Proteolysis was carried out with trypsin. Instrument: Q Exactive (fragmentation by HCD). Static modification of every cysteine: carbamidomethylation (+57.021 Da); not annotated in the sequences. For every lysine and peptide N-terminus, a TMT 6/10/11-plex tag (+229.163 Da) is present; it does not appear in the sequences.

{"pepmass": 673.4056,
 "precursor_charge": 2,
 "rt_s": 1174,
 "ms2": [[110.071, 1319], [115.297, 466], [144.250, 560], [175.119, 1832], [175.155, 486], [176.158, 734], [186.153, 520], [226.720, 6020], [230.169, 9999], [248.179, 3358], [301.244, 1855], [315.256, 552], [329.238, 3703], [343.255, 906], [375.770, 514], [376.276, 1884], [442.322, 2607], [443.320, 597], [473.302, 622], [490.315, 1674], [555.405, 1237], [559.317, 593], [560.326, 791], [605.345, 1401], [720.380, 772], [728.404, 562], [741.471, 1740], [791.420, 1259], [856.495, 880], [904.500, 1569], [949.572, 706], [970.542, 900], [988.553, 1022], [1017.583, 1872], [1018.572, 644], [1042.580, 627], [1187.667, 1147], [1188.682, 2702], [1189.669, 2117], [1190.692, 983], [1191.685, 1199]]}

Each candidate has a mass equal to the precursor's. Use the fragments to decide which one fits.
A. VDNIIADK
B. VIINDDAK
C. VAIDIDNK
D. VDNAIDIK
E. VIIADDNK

The answer is E.

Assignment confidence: very high
Peak annotations: tag ion (230.17) | a1 (301.24) | b1 (329.24) | y1 (376.28) | b2 (442.32) | b2 isotope (443.32) | y2 (490.32) | b3 (555.41) | y3 (605.35) | y4 (720.38) | b5 (741.47) | y5 (791.42) | b6 (856.50) | y6 (904.50) | b7 (970.54) | y7 (1017.58) | y7 isotope (1018.57)